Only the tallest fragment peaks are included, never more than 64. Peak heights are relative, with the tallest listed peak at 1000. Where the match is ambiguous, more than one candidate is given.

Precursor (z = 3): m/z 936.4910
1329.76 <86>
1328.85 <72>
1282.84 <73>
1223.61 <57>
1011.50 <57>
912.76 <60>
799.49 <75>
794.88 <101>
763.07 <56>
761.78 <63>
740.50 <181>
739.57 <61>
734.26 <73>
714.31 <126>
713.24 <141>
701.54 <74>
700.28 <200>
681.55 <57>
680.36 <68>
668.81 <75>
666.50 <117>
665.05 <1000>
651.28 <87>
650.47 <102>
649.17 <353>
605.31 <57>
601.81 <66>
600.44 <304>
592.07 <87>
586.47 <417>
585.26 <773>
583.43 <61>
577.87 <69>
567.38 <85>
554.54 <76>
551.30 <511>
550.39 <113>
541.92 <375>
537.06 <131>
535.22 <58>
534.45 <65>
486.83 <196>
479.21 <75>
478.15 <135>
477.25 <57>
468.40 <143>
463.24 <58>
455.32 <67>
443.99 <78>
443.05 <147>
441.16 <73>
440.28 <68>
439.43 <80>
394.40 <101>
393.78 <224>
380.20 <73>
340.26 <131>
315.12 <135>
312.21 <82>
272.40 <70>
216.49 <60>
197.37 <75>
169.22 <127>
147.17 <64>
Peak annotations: y1 = 147.17, b6²⁺ = 393.78, b7²⁺ = 443.05, b8²⁺ = 486.83, y5-H2O = 567.38, y5 = 585.26, b10²⁺ = 600.44, b5 = 649.17, b11²⁺ = 665.05, y6 = 700.28, b12²⁺ = 713.24, b13²⁺ = 763.07, y7 = 799.49, y9 = 1011.50, y12 = 1282.84
Interpretation: RDYVDHVSQVEPVDGVVLVDPELVK with an M+1 precursor
Reliability: likely
Next best: RDYVDHVSQ[+0.9840]VEPVDGVVLVDPELVK [unlikely]
Protein match: S-arrestin (Sag, P20443)
Residues: 30-54
Measured neutral mass: 2806.451 Da (M+1 peak)

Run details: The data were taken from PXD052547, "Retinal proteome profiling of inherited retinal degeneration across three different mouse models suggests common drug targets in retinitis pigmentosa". Sample source (organism): Mus musculus. Digestion protease: trypsin. The instrument in this experiment was Orbitrap Fusion Lumos; ions were fragmented by HCD. Fragment masses are of low resolution, good to about 0.5 m/z.